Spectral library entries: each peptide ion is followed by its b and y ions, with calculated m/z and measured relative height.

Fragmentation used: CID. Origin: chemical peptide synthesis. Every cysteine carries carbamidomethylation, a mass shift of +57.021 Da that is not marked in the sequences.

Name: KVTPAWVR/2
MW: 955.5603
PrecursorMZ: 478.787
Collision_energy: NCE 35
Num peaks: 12
175.119 1 y1
228.171 11 b2
314.682 5 y5++
329.218 11 b3
365.206 9 y6++
460.267 10 y3
531.304 2 y4
628.357 65 y5
683.388 2 b6
729.404 100 y6
782.456 3 b7
828.473 75 y7

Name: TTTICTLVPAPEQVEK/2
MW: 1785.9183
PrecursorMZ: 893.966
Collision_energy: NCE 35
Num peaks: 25
375.224 5 y3
417.234 2 b4
503.282 10 y4
555.314 2 y10++
577.265 4 b5
605.838 2 y11++
632.325 2 y5
678.313 2 b6
729.378 100 y6
742.395 4 y13++
791.397 16 b7
792.919 5 y14++
800.415 11 y7
843.443 2 y15++
897.468 7 y8
987.518 2 b9
996.536 86 y9
1058.555 14 b10
1109.620 12 y10
1210.668 12 y11
1284.650 1 b12
1370.698 12 y12
1412.709 2 b13
1511.777 4 b14
1640.820 4 b15

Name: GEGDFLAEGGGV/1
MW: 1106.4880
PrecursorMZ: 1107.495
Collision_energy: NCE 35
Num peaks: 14
359.120 7 b4
418.193 6 y5
489.230 40 y6
506.188 3 b5
602.314 22 y7
619.272 19 b6
690.309 55 b7
749.383 21 y8
819.352 100 b8
864.410 2 y9
876.373 39 b9
921.431 22 y10
933.395 46 b10
990.416 50 b11

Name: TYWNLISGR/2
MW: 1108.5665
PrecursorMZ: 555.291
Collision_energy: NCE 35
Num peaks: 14
232.140 7 y2
265.118 21 b2
319.172 32 y3
423.235 13 y7++
432.257 41 y4
451.198 7 b3
504.767 3 y8++
545.341 11 y5
565.241 2 b4
659.383 24 y6
678.325 21 b5
791.409 16 b6
845.463 100 y7
878.441 5 b7

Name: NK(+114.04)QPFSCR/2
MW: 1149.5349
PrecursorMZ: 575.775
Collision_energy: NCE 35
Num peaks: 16
175.119 5 y1
285.129 2 y4++
335.150 7 y2
357.188 32 b2
365.188 1 b5++
397.684 2 y6++
408.704 2 b6++
422.182 15 y3
485.247 48 b3
488.719 4 b7++
518.753 58 y7++
569.250 13 y4
666.303 100 y5
729.368 8 b5
794.361 38 y6
816.400 2 b6

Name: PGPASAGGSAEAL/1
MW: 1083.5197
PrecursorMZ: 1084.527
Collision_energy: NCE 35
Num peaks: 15
323.171 7 b4
410.203 6 b5
481.241 10 b6
538.262 5 b7
547.272 2 y6
595.283 11 b8
604.294 4 y7
675.331 7 y8
682.315 11 b9
753.353 22 b10
762.363 9 y9
882.395 96 b11
930.453 72 y11
953.432 100 b12
987.474 13 y12

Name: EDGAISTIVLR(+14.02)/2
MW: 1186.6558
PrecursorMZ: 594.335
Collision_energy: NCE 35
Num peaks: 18
189.135 3 y1
245.077 2 b2
302.219 11 y2
373.135 10 b4
401.287 24 y3
408.271 1 y7++
472.300 2 y9++
486.219 20 b5
514.371 15 y4
573.251 4 b6
615.419 22 y5
674.299 3 b7
702.451 100 y6
787.383 3 b8
815.535 37 y7
886.572 5 y8
943.594 5 y9
999.536 3 b10

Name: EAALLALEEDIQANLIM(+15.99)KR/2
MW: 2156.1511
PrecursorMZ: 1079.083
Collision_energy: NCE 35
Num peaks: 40
385.208 10 b4
450.249 22 y3
498.292 13 b5
551.824 34 y9++
563.333 21 y4
569.329 36 b6
609.337 4 y10++
673.858 3 y11++
676.417 14 y5
682.413 31 b7
738.380 5 y12++
790.460 36 y6
794.922 19 y13++
811.456 22 b8
830.440 25 y14++
861.497 79 y7
886.982 38 y15++
940.499 25 b9
943.524 36 y16++
979.043 22 y17++
989.556 96 y8
992.027 10 b18++
1014.562 34 y18++
1055.526 65 b10
1102.640 100 y9
1168.610 21 b11
1217.667 65 y10
1296.668 9 b12
1346.710 90 y11
1367.705 16 b13
1475.752 95 y12
1481.748 8 b14
1588.836 51 y13
1594.832 21 b15
1659.873 48 y14
1707.916 9 b16
1772.958 13 y15
1854.952 3 b17
1886.042 1 y16
1983.047 6 b18